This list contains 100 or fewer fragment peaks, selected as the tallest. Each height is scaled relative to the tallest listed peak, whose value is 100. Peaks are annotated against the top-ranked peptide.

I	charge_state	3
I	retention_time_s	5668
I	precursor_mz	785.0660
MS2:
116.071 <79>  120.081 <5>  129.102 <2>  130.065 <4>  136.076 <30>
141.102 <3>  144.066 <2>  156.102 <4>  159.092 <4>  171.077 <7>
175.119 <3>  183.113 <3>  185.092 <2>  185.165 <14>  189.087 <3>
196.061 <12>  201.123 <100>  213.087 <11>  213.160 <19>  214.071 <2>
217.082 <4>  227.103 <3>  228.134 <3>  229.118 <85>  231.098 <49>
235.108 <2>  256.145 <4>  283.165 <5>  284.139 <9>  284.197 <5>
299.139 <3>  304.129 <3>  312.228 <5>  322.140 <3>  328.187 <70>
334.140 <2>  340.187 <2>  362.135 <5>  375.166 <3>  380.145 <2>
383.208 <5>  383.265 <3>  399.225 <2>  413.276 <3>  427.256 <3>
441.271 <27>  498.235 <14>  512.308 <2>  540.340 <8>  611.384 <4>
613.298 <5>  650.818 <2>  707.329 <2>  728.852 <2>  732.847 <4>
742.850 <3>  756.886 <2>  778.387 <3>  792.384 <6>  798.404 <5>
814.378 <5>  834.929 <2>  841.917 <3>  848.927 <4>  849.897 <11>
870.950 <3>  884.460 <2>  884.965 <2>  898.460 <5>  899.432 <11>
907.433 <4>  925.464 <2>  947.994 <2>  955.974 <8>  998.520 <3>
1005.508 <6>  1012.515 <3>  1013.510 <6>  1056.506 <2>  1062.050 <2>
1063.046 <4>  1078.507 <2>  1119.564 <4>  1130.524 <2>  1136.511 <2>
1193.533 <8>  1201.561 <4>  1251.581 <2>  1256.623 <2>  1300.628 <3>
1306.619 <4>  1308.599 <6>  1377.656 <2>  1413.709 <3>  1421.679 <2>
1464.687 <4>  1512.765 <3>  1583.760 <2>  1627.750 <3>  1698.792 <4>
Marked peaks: 116.07: y1, 136.08: imm Y, 159.09: imm W, 185.17: internal-IV-CO, 201.12: a2, 213.09: y2-H2O, 213.16: internal-IV, 227.10: internal-EP, 229.12: b2, 231.10: y2, 235.11: internal-AY, 256.15: internal-PW-CO, 284.14: internal-PW, 284.20: internal-LVA, 304.13: internal-AYS-H2O, 312.23: internal-VLV, 322.14: internal-AYS, 328.19: b3, 383.21: internal-PWV, 383.27: internal-VLVA, 413.28: a4, 441.27: b4, 498.24: y4-H2O, 540.34: b5, 613.30: y5, 870.95: b16++, 907.43: y16++, 1012.52: b18++, 1013.51: y18++, 1062.05: b19++, 1063.05: y19++, 1119.56: b20++, 1251.58: y10, 1308.60: y11, 1421.68: y12
Candidate: DIVLVAYSALGSHREEPWVDP
Match confidence: 99%
Mods: none
Elemental formula: C107H161N27O33
Monoisotopic mass: 2352.1750 Da
Mass error: +0.5 ppm
Explained intensity: 71%
Cleavages seen: 11 of 20
Measured neutral mass: 2352.176 Da

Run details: The origin of the sample is Homo sapiens. Conditions of this sample: material: bladder tissue; method: LC-MS/MS, Q Exactive HF. The fragments were produced by HCD.